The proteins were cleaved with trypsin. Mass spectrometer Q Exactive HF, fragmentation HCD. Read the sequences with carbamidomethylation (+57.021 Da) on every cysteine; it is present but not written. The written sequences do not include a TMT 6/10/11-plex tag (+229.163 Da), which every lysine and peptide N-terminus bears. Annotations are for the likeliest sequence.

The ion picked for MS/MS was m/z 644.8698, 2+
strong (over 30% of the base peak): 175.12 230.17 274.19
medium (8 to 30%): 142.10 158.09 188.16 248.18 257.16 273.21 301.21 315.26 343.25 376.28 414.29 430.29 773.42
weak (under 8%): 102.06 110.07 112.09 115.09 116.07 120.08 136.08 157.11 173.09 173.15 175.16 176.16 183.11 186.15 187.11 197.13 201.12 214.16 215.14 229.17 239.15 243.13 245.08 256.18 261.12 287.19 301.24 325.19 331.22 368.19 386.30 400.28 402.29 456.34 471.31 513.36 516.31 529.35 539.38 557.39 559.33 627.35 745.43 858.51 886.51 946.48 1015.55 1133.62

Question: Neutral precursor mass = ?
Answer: Using (m/z − 1.00728) × 2, the mass is 1287.725 Da.

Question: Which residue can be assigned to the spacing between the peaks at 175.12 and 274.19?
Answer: The residue matching the gap of 99.07 is valine (V), residue mass 99.07.

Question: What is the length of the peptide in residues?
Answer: It has 9 residues.

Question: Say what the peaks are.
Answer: 175.12: y1, 274.19: y2, 516.31: y4, 946.48: y8, 343.25: b1, 430.29: b2, 529.35: b3, 773.42: b5, 886.51: b6, 1015.55: b7, 157.11: y1-H2O, 158.09: y1-NH3, 256.18: y2-H2O, 257.16: y2-NH3, 627.35: y5-H2O, 315.26: a1, 402.29: a2, 745.43: a5, 858.51: a6, 102.06: imm E, 112.09: imm R-NH3, 230.17: whole tag

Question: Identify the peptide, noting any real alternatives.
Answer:
* LSVDEIEVR: 99%

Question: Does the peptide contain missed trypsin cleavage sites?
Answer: No missed sites.